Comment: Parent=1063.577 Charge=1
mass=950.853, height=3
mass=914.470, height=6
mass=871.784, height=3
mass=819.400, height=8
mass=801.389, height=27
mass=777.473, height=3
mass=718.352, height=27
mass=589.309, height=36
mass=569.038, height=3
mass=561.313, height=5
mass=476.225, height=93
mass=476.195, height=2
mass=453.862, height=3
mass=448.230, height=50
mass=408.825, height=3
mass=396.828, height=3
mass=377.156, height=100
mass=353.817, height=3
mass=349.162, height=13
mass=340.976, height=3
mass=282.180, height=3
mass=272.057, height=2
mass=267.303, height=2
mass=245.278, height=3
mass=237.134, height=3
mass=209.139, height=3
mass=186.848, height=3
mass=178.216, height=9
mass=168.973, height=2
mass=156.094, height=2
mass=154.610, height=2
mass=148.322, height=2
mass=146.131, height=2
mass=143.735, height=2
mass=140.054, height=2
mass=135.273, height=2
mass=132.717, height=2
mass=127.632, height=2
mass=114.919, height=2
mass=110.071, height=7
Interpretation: [Gln->pyro-Glu]-QQHVIETLI
Posterior probability: 0.99
Other candidates: none close
Molecular formula: C48H78N12O15; Matched intensity: 84%; Bonds covered: 5 of 8; Source protein: T-complex protein 1 subunit epsilon (CCT5, P48643); Position in protein: 503-511; Measured neutral mass: 1062.570 Da
Peak assignments:
- imm(H), 110.071
- internal HV-CO, 209.139
- internal HV, 237.134
- a3, 349.162
- b3, 377.156
- a4, 448.230
- b4, 476.225
- a5, 561.313
- b5, 589.309
- b6, 718.352
- b7-H2O, 801.389
- b7, 819.400
- b8-H2O, 914.470

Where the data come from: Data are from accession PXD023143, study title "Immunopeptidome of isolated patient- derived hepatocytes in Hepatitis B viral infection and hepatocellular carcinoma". Taxonomy: Homo sapiens. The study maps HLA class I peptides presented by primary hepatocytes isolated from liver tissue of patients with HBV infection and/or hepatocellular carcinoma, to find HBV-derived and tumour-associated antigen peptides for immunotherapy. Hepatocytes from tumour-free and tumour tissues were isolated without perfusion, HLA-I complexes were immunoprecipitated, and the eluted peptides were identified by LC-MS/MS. Sample conditions: extract: HLA-I bound peptides (immunoprecipitation). Undigested sample; no protease applied. These are HCD spectra acquired on Orbitrap Fusion Lumos.